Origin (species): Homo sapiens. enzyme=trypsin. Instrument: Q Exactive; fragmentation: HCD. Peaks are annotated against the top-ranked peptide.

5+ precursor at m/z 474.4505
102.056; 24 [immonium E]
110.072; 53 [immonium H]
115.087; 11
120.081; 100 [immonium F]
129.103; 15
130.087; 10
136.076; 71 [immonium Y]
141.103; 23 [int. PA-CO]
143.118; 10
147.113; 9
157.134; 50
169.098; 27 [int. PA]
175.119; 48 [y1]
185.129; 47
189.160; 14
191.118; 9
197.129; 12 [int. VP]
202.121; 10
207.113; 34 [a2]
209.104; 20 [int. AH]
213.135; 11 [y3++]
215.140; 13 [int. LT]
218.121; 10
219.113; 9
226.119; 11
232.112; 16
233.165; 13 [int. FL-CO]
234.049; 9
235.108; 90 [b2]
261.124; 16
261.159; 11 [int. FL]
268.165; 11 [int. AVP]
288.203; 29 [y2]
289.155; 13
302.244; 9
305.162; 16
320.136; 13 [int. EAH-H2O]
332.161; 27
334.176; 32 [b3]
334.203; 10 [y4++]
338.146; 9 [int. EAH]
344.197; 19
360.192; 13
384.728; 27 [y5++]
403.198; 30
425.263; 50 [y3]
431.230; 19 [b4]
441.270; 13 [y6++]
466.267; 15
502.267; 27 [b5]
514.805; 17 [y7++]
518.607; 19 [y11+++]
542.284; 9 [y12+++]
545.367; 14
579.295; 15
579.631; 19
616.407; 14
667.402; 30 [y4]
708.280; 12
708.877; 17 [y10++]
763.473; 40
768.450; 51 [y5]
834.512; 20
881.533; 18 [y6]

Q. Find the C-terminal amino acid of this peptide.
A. R (arginine).

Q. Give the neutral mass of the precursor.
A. 2367.216 Da, where the mass equals 5 times (m/z − 1.00728).

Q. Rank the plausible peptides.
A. {"YAVPALEAHC[+57.0215]VEFLTK[+114.0429]HLR": "99%"}
Probably mixed in: IAFAITAIK (2+, m/z 474.30): y1 (147.113), b2 (185.129), y5 (545.367), y6 (616.407), y7 (763.473), y8 (834.512)